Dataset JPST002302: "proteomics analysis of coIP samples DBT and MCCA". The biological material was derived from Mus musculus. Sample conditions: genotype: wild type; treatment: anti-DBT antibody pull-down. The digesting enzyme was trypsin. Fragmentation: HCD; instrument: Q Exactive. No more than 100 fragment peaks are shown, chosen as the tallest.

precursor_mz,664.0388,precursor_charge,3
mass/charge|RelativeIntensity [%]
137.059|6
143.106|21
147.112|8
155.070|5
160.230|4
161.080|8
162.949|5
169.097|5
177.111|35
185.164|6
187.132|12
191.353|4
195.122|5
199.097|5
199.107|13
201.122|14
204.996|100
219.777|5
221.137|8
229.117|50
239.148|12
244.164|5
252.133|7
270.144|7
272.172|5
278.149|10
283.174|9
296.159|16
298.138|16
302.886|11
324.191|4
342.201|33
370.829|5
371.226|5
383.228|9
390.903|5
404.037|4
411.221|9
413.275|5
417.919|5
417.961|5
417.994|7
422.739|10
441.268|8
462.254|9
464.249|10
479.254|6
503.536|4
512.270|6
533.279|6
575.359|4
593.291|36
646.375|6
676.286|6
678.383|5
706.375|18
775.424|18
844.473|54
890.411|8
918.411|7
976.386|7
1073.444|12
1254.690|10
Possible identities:
1) VELVPPTPAEIPTAIQ[+0.9840]SVK	highly likely
Modified residues: deamidation on Q16
Elemental formula: C91H152N20O29
Calculated mass: 1989.1034 Da
Precursor error: -4.4 ppm
Intensity explained: 47%
Organism: Mus musculus
Precursor neutral mass: 1989.095 Da
Order not fixed by the main ion series: V1-E2, P5-T7, P8-I11, P12-T13, A14-I15, Q16-V18
Peaks accounted for:
147.112,y1
201.122,a2
229.117,b2
252.133,int TPA-H2O
270.144,int TPA
278.149,int PPT-H2O
296.159,int PPT
298.138,int PAE
324.191,b3-H2O
342.201,b3
383.228,int IPTA
411.221,int PAEI
413.275,a4
422.739,y8^2
441.268,b4
462.254,y4
464.249,int PPTPA
512.270,int PTAIQ[+0.9840]
593.291,int PPTPAE
646.375,y6
775.424,y15^2
844.473,y8
1254.690,y12